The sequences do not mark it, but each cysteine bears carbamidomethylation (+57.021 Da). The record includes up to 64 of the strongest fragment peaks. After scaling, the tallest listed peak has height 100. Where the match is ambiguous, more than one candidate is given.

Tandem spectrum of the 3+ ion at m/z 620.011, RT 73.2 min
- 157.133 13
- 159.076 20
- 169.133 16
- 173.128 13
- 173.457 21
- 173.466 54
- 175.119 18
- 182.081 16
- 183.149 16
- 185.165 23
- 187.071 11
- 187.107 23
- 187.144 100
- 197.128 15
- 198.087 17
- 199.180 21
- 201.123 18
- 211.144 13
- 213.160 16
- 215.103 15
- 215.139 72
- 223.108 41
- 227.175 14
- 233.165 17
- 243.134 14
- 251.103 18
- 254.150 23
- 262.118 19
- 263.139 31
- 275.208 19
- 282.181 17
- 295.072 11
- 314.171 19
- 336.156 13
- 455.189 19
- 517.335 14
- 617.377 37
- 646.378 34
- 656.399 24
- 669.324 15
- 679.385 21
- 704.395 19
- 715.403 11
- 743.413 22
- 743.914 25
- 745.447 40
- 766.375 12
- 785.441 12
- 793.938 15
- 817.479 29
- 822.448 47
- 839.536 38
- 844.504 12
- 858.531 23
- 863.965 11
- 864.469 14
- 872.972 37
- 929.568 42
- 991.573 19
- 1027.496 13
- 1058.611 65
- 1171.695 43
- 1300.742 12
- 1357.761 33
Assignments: 275.208 [y2]; 517.335 [y4]; 646.378 [y5]; 745.447 [y6]; 858.531 [y7]; 929.568 [y8]; 1058.611 [y9]; 1171.695 [y10]; 1300.742 [y11]; 1357.761 [y12]; 679.385 [y12++]; 743.413 [y14++]; 793.938 [y15++]; 822.448 [y16++]; 872.972 [y17++]; 215.139 [b2]; 863.965 [y17-H2O++]; 197.128 [b2-H2O]; 254.150 [b3-H2O]; 669.324 [b8-H2O]; 187.144 [a2]; 159.076 [int TG]; 185.165 [int LV-CO]; 187.071 [int GE]; 213.160 [int LV]; 243.134 [int EI]; 314.171 [int IEA]; 743.914 [y14++ isotope]; 864.469 [y17-H2O++ isotope]
Call: ITGTGAGEIEALVEELKK
Probability: 0.99
Other contenders: nothing close
Modified residues: none; Formula: C81H140N20O29; Backbone bonds with an ion: 14 of 17; Neutral mass: 1857.011 Da; Order not fixed by the main ion series: G5-A6, E15-L16

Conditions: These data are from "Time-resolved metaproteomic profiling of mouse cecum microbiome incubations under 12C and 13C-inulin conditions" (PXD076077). The digestion used trypsin. How were the spectra acquired? On Orbitrap Fusion, using HCD.